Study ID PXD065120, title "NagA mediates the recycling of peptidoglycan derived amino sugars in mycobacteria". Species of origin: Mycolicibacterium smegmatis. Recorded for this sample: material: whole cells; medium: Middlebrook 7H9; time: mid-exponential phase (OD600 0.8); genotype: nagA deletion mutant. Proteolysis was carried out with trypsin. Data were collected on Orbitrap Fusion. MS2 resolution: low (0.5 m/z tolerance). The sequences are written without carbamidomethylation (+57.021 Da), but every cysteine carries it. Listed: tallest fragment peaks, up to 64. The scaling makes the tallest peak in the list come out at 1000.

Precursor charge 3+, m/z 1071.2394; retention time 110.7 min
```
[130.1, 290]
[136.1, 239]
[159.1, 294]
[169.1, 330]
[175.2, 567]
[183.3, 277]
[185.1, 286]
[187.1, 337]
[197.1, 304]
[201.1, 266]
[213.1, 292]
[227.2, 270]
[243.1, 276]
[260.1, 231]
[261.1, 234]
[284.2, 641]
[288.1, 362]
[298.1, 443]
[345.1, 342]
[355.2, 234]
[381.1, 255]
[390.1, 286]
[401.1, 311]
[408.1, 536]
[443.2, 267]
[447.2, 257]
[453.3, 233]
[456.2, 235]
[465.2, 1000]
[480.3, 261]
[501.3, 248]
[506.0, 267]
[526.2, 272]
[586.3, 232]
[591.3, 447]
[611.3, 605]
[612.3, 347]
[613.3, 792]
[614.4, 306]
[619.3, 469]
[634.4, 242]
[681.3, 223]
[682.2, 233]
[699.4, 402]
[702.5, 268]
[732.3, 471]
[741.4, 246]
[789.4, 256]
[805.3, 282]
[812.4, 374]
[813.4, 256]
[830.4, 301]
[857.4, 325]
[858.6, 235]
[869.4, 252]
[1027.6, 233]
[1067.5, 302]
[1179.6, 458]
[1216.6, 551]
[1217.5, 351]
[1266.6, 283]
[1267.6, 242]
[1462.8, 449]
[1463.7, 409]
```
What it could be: {"TWGASTLIPFFGGLTSIPVSPTLQEPLPER": 0.90}
Calculated mass: 3210.6965 Da
Error: -0.0 ppm
Protein's organism: Mycolicibacterium smegmatis
Neutral mass: 3210.696 Da
Order not shown by the fragments: T1-W2, A4-I8, P9-I17, P18-V19, P21-E25, P26-L27, P28-E29
Labelled peaks:
```
[130.1, 290] "unassigned"
[136.1, 239] "unassigned"
[159.1, 294] "Imm-W"
[169.1, 330] "unassigned"
[175.2, 567] "y1"
[183.3, 277] "unassigned"
[185.1, 286] "unassigned"
[187.1, 337] "unassigned"
[197.1, 304] "unassigned"
[201.1, 266] "y3++"
[213.1, 292] "unassigned"
[227.2, 270] "unassigned"
[243.1, 276] "unassigned"
[260.1, 231] "a2"
[261.1, 234] "unassigned"
[284.2, 641] "unassigned"
[288.1, 362] "b2"
[298.1, 443] "unassigned"
[345.1, 342] "b3"
[355.2, 234] "unassigned"
[381.1, 255] "unassigned"
[390.1, 286] "unassigned"
[401.1, 311] "y3"
[408.1, 536] "unassigned"
[443.2, 267] "unassigned"
[447.2, 257] "unassigned"
[453.3, 233] "unassigned"
[456.2, 235] "unassigned"
[465.2, 1000] "unassigned"
[480.3, 261] "unassigned"
[501.3, 248] "unassigned"
[506.0, 267] "unassigned"
[526.2, 272] "unassigned"
[586.3, 232] "b6-H2O"
[591.3, 447] "unassigned"
[611.3, 605] "y5"
[612.3, 347] "unassigned"
[613.3, 792] "unassigned"
[614.4, 306] "unassigned"
[619.3, 469] "unassigned"
[634.4, 242] "unassigned"
[681.3, 223] "unassigned"
[682.2, 233] "unassigned"
[699.4, 402] "unassigned"
[702.5, 268] "unassigned"
[732.3, 471] "unassigned"
[741.4, 246] "unassigned"
[789.4, 256] "unassigned"
[805.3, 282] "unassigned"
[812.4, 374] "b8-H2O"
[813.4, 256] "unassigned"
[830.4, 301] "b8"
[857.4, 325] "unassigned"
[858.6, 235] "unassigned"
[869.4, 252] "unassigned"
[1027.6, 233] "unassigned"
[1067.5, 302] "unassigned"
[1179.6, 458] "y10"
[1216.6, 551] "unassigned"
[1217.5, 351] "unassigned"
[1266.6, 283] "y11"
[1267.6, 242] "y11 M+1"
[1462.8, 449] "y13"
[1463.7, 409] "y13 M+1"
```